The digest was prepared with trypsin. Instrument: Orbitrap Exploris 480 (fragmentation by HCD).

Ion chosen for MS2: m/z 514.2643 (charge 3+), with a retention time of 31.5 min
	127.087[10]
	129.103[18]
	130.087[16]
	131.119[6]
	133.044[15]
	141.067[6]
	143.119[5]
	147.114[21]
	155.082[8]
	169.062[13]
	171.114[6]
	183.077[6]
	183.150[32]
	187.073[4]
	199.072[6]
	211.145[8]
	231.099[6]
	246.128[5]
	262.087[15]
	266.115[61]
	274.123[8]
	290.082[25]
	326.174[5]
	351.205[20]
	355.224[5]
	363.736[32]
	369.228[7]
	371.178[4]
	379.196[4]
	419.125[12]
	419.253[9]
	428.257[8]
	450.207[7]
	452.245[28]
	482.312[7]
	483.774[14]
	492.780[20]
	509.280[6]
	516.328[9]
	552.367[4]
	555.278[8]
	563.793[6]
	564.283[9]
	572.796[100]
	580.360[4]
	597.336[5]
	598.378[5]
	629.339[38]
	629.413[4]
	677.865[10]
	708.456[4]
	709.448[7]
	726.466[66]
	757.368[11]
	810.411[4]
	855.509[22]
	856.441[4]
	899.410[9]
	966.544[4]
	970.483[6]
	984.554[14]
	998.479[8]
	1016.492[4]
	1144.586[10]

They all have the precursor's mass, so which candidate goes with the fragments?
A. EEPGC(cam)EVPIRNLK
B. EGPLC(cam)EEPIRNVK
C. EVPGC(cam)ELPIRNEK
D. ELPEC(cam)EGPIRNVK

B, which is EGPLC(cam)EEPIRNVK.

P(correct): 0.99
Fragment matches: 147.11 y1 | 516.33 y4 | 629.41 y5 | 726.47 y6 | 363.74 y6^2 | 855.51 y7 | 428.26 y7^2 | 984.55 y8 | 492.78 y8^2 | 1144.59 y9 | 572.80 y9^2 | 629.34 y10^2 | 677.87 y11^2 | 452.25 y11^3 | 187.07 b2 | 129.10 y1-18 | 130.09 y1-17 | 355.22 y6-17^2 | 419.25 y7-18^2 | 966.54 y8-18 | 483.77 y8-18^2 | 563.79 y9-18^2 | 564.28 y9-17^2 | 169.06 b2-18 | 266.12 b3-18 | 379.20 b4-18 | 127.09 GP-28 internal | 155.08 GP internal | 183.15 PL-28 internal | 211.15 PL internal | 246.13 LC(cam)-28 internal | 262.09 C(cam)E-28 internal | 274.12 LC(cam) internal | 290.08 C(cam)E internal | 371.18 PLC(cam) internal | 419.13 C(cam)EE internal | 580.36 PIRNV internal | 133.04 imm. C(cam)